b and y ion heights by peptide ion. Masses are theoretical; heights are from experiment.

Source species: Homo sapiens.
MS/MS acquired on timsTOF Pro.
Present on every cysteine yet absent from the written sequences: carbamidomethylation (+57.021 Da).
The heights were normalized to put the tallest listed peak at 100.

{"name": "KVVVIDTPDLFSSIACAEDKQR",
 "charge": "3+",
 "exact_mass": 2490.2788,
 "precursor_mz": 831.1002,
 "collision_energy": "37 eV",
 "peaks": {"327.239": [59, "b3"],"426.307": [77, "b4"],"431.272": [18, "y3"],"484.277": [71, "b9++"],"489.227": [56, "y8++"],"539.392": [50, "b5"],"546.299": [50, "y4"],"589.285": [42, "y10++"],"632.801": [46, "y11++"],"675.342": [40, "y5"],"755.466": [26, "b7"],"868.917": [100, "y15++"],"906.410": [27, "y7"],"919.441": [26, "y16++"],"967.546": [49, "b9"],"976.955": [23, "y17++"],"977.447": [49, "y8"],"1033.497": [45, "y18++"],"1080.630": [59, "b10"],"1083.031": [85, "y19++"],"1132.565": [34, "y20++"],"1177.563": [29, "y10"],"1182.099": [37, "y21++"],"1227.698": [39, "b11"],"1264.595": [18, "y11"],"1401.762": [10, "b13"]}}

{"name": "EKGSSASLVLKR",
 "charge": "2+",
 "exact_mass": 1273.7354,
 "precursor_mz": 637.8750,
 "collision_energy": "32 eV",
 "peaks": {"416.298": [96, "y3"],"515.366": [89, "y4"],"628.450": [45, "y5"],"647.299": [33, "b7"],"715.482": [20, "y6"],"760.384": [93, "b8"],"786.520": [95, "y7"],"873.552": [100, "y8"],"960.584": [89, "y9"],"1017.605": [33, "y10"]}}

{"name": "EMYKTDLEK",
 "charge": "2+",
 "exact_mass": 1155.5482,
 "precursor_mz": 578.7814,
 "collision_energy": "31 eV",
 "peaks": {"389.239": [30, "y3"],"424.154": [52, "b3"],"504.266": [42, "y4"],"605.314": [45, "y5"],"653.296": [21, "b5"],"733.409": [100, "y6"],"881.407": [22, "b7"],"896.472": [35, "y7"],"1027.513": [19, "y8"]}}

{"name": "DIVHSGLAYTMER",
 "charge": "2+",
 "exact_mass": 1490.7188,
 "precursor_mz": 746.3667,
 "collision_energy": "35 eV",
 "peaks": {"229.118": [69, "b2"],"465.246": [97, "b4"],"536.250": [21, "y4"],"552.278": [26, "b5"],"609.299": [59, "b6"],"699.313": [31, "y5"],"722.383": [54, "b7"],"770.350": [13, "y6"],"883.434": [12, "y7"],"940.456": [46, "y8"],"956.484": [46, "b9"],"1027.488": [100, "y9"],"1164.547": [43, "y10"],"1263.615": [21, "y11"],"1317.614": [10, "b12"]}}

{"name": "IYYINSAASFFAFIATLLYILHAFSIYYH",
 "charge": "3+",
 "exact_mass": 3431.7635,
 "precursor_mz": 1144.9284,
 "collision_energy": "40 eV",
 "peaks": {"440.218": [100, "b3"],"553.302": [45, "b4"],"667.345": [81, "b5"],"896.451": [18, "b8"],"912.988": [30, "y15++"],"983.483": [72, "b9"],"1152.117": [51, "y19++"],"1225.651": [67, "y20++"],"1263.652": [49, "y10"],"1269.167": [15, "y21++"],"1304.686": [52, "y22++"],"1340.204": [75, "y23++"],"1383.720": [67, "y24++"],"1440.742": [84, "y25++"]}}

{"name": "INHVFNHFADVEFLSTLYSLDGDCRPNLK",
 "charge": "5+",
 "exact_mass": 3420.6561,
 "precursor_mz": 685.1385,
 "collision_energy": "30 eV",
 "peaks": {"365.193": [62, "b3"],"537.753": [77, "y9++"],"598.286": [54, "b10++"],"712.341": [61, "b12++"],"719.343": [87, "y12++"],"775.885": [100, "y13++"],"785.875": [31, "b13++"],"1423.675": [42, "b12"]}}

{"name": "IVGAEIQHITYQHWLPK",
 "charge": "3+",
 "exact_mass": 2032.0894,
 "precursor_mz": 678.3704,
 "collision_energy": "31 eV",
 "peaks": {"244.166": [19, "y2"],"357.250": [13, "y3"],"470.261": [23, "b5"],"543.329": [18, "y4"],"593.324": [9, "y9++"],"661.854": [20, "y10++"],"677.362": [25, "b12++"],"680.388": [17, "y5"],"725.883": [12, "y11++"],"782.425": [15, "y12++"],"808.446": [16, "y6"],"838.931": [38, "b14++"],"846.946": [5, "y13++"],"848.462": [35, "b8"],"882.465": [22, "y14++"],"910.976": [100, "y15++"],"960.510": [25, "y16++"],"961.547": [16, "b9"],"1072.557": [17, "y8"],"1185.641": [11, "y9"],"1322.700": [20, "y10"]}}

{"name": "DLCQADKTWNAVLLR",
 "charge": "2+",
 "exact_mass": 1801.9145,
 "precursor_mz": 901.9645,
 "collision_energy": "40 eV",
 "peaks": {"288.203": [96, "y2"],"389.149": [100, "b3"],"401.287": [75, "y3"],"871.515": [52, "y7"],"972.562": [23, "y8"],"1100.657": [17, "y9"],"1215.684": [58, "y10"],"1286.722": [19, "y11"]}}

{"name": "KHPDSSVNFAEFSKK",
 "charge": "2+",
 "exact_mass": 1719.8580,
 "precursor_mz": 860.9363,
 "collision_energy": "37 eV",
 "peaks": {"275.208": [39, "y2"],"362.240": [57, "y3"],"478.241": [76, "b4"],"638.351": [100, "y5"],"1212.564": [20, "b11"],"1243.632": [89, "y11"],"1455.711": [48, "y13"]}}

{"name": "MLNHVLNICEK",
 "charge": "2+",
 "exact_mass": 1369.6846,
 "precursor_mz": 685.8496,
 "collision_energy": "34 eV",
 "peaks": {"245.132": [13, "b2"],"359.175": [89, "b3"],"436.186": [100, "y3"],"496.234": [39, "b4"],"549.270": [27, "y4"],"595.302": [29, "b5"],"663.313": [64, "y5"],"776.397": [50, "y6"],"822.429": [61, "b7"],"875.466": [14, "y7"],"935.513": [13, "b8"],"1012.524": [27, "y8"],"1095.544": [14, "b9"],"1126.567": [13, "y9"],"1224.586": [31, "b10"]}}

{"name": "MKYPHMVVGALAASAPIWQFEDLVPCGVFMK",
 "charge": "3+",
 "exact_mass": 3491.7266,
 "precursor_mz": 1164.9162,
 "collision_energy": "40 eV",
 "peaks": {"524.290": [57, "y4"],"581.312": [21, "y5"],"838.395": [63, "y7"],"887.427": [88, "b7"],"937.463": [47, "y8"],"983.484": [72, "y16++"],"1026.531": [51, "b19++"],"1050.547": [23, "y9"],"1100.066": [81, "b20++"],"1164.587": [44, "b21++"],"1165.574": [100, "y10"],"1222.100": [73, "b22++"],"1254.127": [48, "y23++"],"1294.617": [19, "y11"],"1298.675": [29, "b12"],"1328.177": [57, "b24++"],"1369.712": [19, "b13"],"1441.685": [26, "y12"],"1534.763": [45, "b28++"],"1535.771": [9, "y28++"],"1569.744": [24, "y13"]}}

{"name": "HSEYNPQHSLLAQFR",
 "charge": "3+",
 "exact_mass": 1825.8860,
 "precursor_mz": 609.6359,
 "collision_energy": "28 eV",
 "peaks": {"317.687": [7, "y5++"],"322.187": [52, "y2"],"364.654": [62, "b6++"],"428.683": [32, "b7++"],"450.246": [41, "y3"],"486.275": [71, "y8++"],"497.212": [92, "b8++"],"517.204": [32, "b4"],"521.283": [14, "y4"],"540.728": [100, "b9++"],"550.304": [48, "y9++"],"598.830": [59, "y10++"],"631.247": [48, "b5"],"634.367": [35, "y5"],"655.852": [33, "y11++"],"689.331": [26, "b12++"],"737.383": [56, "y12++"],"747.451": [53, "y6"],"801.905": [23, "y13++"],"834.483": [62, "y7"],"845.421": [62, "y14++"],"856.358": [38, "b7"],"971.542": [41, "y8"],"1193.533": [15, "b10"],"1196.653": [50, "y10"]}}